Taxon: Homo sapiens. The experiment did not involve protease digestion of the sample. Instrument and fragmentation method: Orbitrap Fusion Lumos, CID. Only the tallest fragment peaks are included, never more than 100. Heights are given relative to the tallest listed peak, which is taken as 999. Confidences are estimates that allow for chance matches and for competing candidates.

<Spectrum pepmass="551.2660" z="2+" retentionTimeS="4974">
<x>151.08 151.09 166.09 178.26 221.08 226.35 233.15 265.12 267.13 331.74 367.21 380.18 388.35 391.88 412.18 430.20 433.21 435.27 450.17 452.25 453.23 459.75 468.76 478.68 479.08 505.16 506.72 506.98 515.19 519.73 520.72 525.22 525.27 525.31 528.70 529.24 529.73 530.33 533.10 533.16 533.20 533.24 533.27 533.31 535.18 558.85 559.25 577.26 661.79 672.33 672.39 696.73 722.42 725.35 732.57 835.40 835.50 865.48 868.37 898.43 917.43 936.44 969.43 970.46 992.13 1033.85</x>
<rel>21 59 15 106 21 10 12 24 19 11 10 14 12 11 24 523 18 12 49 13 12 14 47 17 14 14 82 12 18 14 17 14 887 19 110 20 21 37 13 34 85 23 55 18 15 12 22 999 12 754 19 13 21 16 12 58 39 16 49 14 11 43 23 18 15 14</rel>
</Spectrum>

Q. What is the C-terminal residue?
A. Residue: phenylalanine (F).

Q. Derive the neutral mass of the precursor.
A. 1100.517 Da, where the mass equals 2 times (m/z − 1.00728).

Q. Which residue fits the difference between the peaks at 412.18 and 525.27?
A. Here the gap is 113.09, a match for leucine or isoleucine (L/I) with its residue mass of 113.08.

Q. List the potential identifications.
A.
1. GQPEIFYTF - near certain

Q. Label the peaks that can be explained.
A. 166.09 y1 +F | 267.13 y2 +T | 430.20 y3 +Y | 577.26 y4 +F | 412.18 b4 | 525.27 b5 +I | 672.33 b6 +F | 835.40 b7 +Y | 936.44 b8 +T | 559.25 y4-18 | 898.43 y7-18 | 265.12 YT internal

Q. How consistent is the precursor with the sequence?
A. Computed m/z 551.2662, giving -0.4 ppm error.